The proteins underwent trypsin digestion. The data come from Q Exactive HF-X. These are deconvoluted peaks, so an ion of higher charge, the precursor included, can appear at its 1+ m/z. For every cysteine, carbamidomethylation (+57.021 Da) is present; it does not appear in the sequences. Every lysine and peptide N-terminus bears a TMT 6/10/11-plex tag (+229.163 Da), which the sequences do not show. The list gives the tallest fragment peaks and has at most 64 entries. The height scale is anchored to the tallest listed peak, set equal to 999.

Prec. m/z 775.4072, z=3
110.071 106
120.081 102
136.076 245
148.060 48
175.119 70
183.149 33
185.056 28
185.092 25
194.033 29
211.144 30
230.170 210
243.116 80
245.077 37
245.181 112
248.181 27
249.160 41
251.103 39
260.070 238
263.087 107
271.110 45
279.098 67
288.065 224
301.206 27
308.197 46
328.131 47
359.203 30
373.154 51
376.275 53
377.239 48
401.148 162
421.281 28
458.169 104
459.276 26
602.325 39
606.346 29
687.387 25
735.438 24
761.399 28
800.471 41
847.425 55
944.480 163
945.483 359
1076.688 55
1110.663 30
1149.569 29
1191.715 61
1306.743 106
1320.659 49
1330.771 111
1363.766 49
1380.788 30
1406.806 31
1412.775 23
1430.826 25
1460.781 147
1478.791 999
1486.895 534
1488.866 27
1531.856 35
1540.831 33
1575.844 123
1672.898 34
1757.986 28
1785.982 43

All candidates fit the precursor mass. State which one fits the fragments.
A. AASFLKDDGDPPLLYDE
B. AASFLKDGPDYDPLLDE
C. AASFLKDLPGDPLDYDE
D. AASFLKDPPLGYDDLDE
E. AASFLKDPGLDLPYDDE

A fits best. The b and y ions that match come to 13 for A, 7 for B, 7 for C, 7 for D and 7 for E.

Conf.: high
Matched peaks:
y1: 148.06
y2: 263.09
b1: 301.21
b3: 459.28
b4: 606.35
b6: 1076.69
b7: 1191.72
b8: 1306.74
b9: 1363.77
b10: 1478.79
b11: 1575.84
b12: 1672.90
b13: 1785.98
y2-H2O: 245.08
b10-H2O: 1460.78
a13: 1757.99
internal-PPL: 308.20
internal-PPLL: 421.28
F immonium: 120.08
Y immonium: 136.08
tag ion: 230.17